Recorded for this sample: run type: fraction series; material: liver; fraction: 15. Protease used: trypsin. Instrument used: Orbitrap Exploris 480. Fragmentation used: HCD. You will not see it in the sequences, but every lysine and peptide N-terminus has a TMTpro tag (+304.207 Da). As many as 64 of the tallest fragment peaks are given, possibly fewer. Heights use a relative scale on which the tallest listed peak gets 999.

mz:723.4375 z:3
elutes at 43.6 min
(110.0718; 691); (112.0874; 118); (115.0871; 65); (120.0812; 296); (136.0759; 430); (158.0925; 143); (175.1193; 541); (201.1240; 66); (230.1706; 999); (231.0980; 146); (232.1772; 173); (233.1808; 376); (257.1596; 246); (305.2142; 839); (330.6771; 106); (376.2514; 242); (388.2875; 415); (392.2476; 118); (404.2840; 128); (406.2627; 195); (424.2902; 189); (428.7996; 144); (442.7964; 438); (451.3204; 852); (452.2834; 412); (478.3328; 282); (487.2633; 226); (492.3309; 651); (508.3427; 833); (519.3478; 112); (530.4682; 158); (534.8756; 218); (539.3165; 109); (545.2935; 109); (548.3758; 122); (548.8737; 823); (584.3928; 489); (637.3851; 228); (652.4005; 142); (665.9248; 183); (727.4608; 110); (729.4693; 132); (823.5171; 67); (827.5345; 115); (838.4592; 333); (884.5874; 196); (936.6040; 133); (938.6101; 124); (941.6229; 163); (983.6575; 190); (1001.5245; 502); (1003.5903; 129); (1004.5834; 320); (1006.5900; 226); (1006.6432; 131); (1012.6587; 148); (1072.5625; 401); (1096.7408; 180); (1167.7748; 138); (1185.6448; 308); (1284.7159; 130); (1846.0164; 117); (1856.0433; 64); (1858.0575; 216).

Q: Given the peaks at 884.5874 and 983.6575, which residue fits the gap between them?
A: The gap comes to 99.0701. The residue that fits is valine (V), residue mass 99.0684.

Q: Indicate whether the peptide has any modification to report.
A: No, nothing to report.

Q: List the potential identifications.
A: FKVIAYNSEGK
Confidence in the match: 0.99
Close rivals: none close

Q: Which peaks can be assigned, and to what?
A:
ion	m/z
Imm-F	120.08
Imm-Y	136.08
tag ion	305.21
a1	424.29
b2(2+)	442.80
y1	451.32
b1	452.28
b3(2+)	492.33
y2	508.34
b4(2+)	548.87
b5(2+)	584.39
y3	637.39
b6(2+)	665.92
y5	838.46
b2	884.59
b3	983.66
y6	1001.52
y7	1072.56
b4	1096.74
b5	1167.77
y8	1185.64
y9	1284.72

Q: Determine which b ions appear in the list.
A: b1, b2, b3, b4, b5 and b6.

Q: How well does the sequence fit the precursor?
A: The theoretical value, m/z 723.4347, yields a relative error of +3.9 ppm.

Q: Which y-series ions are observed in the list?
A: y1, y2, y3, y5, y6, y7, y8 and y9.

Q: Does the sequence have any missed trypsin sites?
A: 1 skipped, after K2.